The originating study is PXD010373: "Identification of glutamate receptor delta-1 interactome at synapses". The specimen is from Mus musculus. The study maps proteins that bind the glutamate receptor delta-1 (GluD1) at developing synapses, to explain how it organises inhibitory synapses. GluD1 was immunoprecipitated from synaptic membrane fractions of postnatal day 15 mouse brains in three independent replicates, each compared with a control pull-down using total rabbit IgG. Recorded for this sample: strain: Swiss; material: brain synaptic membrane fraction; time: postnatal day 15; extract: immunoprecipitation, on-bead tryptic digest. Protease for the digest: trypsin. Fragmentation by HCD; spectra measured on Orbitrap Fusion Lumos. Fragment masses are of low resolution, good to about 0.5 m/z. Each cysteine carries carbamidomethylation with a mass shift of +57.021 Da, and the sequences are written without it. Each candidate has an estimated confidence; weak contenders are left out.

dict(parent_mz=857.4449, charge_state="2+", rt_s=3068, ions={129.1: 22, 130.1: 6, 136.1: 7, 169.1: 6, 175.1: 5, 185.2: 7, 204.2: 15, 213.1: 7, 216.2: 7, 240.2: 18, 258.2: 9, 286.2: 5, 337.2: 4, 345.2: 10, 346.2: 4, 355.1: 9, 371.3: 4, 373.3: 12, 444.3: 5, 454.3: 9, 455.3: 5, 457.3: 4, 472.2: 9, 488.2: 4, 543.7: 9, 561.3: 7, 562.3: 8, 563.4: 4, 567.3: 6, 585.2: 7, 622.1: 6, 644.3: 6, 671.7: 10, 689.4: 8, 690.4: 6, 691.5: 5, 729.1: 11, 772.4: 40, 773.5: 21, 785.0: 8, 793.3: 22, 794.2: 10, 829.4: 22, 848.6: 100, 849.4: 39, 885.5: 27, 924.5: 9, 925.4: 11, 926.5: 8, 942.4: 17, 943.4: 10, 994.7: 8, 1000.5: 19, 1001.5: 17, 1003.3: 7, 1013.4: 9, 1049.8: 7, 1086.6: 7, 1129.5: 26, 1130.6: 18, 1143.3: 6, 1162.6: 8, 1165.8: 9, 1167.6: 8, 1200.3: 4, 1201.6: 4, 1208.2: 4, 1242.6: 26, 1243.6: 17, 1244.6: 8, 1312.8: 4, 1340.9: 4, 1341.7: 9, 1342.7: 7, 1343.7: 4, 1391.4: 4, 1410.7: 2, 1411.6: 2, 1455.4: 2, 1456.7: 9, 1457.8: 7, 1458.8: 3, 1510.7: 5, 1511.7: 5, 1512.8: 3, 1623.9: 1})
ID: EKDVLEDIPRWEGK
Probability: 99%
Competing matches: none close
Mods: none; Chemical formula: C76H120N20O25; Monoisotopic mass: 1712.8733 Da; Precursor mass error: +1.1 ppm; Bond coverage: 8 of 13; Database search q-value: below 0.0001; Protein match: Microtubule-associated protein 2 (Map2, P20357); Taxon: Mus musculus; Precursor neutral mass: 1712.875 Da
Marked peaks:
129.1 → y1-H2O+
204.2 → y2+
240.2 → b2-H2O+
258.2 → b2+
345.2 → a3+
355.1 → b3-H2O+
373.3 → b3+
444.3 → a4+
454.3 → b4-H2O+
472.2 → b4+
567.3 → b5-H2O+
585.2 → b5+
622.1 → y10++
671.7 → y11++
729.1 → y12++
772.4 → y6+
773.5 → y6+ isotope
829.4 → b7+
848.6 → precursor-H2O++
885.5 → y7+
924.5 → b8-H2O+
925.4 → b8-NH3+
942.4 → b8+
943.4 → b8+ isotope
1000.5 → y8+
1129.5 → y9+
1130.6 → y9+ isotope
1167.6 → a10+
1242.6 → y10+
1243.6 → y10+ isotope
1341.7 → y11+
1342.7 → y11+ isotope
1456.7 → y12+
1457.8 → y12+ isotope
1510.7 → b12+
1511.7 → b12+ isotope